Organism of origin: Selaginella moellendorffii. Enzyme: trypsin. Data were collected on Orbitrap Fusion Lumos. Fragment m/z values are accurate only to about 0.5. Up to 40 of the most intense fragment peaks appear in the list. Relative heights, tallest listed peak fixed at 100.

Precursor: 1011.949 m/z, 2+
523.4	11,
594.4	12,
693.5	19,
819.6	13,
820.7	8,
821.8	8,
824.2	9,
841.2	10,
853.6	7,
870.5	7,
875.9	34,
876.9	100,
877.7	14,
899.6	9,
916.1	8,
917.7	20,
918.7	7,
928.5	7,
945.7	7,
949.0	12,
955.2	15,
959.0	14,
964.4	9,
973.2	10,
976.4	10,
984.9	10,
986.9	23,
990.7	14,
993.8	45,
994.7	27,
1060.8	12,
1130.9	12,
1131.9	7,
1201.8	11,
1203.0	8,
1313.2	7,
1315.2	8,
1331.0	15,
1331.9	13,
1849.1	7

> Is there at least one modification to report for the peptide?
Yes, list acetylation on the N-terminus, oxidation on M1 and oxidation on M2.

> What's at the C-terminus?
It is arginine (R).

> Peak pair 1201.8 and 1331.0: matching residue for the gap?
The gap amounts to 129.2; the matching residue is glutamate (E) at residue mass 129.0.

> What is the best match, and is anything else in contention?
1) [Acetyl]-M[Oxidation]M[Oxidation]EGAVEADPVSTAAQWR (prob. 99%)

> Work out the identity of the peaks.
523.4 b4, 594.4 b5, 693.5 b6, 819.6 y7, 820.7 y7 13C, 917.7 y17^2+, 990.7 b9-H2O, 1130.9 y10, 1131.9 y10 13C, 1201.8 y11, 1331.0 y12, 1331.9 y12 13C, 1849.1 b17

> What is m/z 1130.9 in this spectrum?
Ion y10 is the peak at m/z 1130.9: the last 10 residues (DPVSTAAQWR), charge 1+.

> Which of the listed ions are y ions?
y7, y10, y11, y12 and y17.

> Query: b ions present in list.
b4, b5, b6 and b17.